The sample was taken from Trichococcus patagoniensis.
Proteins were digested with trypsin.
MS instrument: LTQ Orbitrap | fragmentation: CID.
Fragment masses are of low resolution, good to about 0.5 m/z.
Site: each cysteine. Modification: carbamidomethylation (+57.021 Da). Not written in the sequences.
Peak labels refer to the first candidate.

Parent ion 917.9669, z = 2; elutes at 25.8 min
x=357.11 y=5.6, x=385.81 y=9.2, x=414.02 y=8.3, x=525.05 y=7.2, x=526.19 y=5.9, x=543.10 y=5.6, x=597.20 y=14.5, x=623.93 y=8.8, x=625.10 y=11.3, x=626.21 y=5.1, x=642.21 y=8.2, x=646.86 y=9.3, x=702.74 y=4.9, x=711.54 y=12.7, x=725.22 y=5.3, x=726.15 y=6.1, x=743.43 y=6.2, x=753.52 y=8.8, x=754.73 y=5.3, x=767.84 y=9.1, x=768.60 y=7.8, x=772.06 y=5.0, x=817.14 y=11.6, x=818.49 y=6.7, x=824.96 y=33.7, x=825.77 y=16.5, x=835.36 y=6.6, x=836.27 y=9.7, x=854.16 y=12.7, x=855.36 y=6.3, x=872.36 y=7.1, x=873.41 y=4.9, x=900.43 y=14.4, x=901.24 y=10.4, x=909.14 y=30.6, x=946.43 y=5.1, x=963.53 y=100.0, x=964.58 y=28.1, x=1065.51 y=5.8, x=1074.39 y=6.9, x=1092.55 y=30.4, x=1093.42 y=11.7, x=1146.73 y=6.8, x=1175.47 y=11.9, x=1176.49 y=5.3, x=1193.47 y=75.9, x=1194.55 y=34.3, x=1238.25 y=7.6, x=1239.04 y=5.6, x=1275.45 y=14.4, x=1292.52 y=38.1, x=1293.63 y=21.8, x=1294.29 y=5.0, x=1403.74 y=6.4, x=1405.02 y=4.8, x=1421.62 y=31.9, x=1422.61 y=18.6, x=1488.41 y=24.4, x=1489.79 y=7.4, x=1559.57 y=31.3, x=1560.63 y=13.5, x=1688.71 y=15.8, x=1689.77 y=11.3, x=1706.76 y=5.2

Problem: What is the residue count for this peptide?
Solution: The peptide has 16 residues.

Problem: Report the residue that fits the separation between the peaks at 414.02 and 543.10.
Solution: The gap is 129.08, which matches glutamate (E), residue mass 129.04.

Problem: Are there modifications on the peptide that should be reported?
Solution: No, none.

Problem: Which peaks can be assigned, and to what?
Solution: b4 (414.02); b5-H2O (525.05); b5 (543.10); y5 (597.20); b6-NH3 (625.10); b6-NH3 isotope (626.21); b6 (642.21); y11++ (646.86); y12++ (711.54); b7-H2O (725.22); b7-NH3 (726.15); b7 (743.43); y6 (753.52); y13++ (767.84); y14++ (824.96); b8-H2O (854.16); b8 (872.36); b8 isotope (873.41); prec-H2O++ (909.14); y8-NH3 (946.43); y8 (963.53); y8 isotope (964.58); b10-NH3 (1065.51); y9-H2O (1074.39); y9 (1092.55); y9 isotope (1093.42); y10-H2O (1175.47); y10 (1193.47); y10 isotope (1194.55); y11-NH3 (1275.45); y11 (1292.52); y11 isotope (1293.63); y12-H2O (1403.74); y12 (1421.62); y12 isotope (1422.61); b13 (1488.41); b14 (1559.57); b14 isotope (1560.63); b15 (1688.71); b15 isotope (1689.77)

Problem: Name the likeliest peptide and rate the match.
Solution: GENIEVTEPIRSYAEK (near certain, 99%)

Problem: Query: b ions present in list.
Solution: b4, b5, b6, b7, b8, b13, b14 and b15.